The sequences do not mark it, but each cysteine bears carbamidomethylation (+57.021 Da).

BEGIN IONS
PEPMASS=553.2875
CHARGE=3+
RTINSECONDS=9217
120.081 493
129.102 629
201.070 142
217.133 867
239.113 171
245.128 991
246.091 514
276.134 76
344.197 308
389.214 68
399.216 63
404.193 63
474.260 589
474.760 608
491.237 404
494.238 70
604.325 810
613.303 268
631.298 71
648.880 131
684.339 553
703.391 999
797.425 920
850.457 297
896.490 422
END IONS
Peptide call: MNFQQLVLASHNAGK - very likely, 90%
Mods: none | Elemental formula: C72H116N22O21S | Calculated mass: 1656.8406 Da | Mass error: +0.0 ppm | Backbone bonds with an ion: 6 of 14 | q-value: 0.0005 | Source protein: dITP/XTP pyrophosphatase (PP_5100, Q88CT0) | Location: 2-16 | Precursor neutral mass: 1656.841 Da | Order taken from the database: M1-N2, F3-L6, S10-H11, N12-K15
Marked peaks: y4 at 389.214 | y6 at 613.303 | y7 at 684.339 | y8 at 797.425 | y8^2+ at 399.216 | y9 at 896.490 | b2 at 246.091 | y1-H2O at 129.102 | FQQ internal at 404.193 | F immonium at 120.081

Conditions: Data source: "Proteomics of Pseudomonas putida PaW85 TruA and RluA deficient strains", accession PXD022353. Organism(s): Pseudomonas putida KT2440. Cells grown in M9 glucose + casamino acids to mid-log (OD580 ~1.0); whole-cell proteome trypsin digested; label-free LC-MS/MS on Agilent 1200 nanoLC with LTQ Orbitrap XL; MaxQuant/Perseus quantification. The protein sample was treated with trypsin for digestion. Instrument for these spectra: LTQ Orbitrap XL.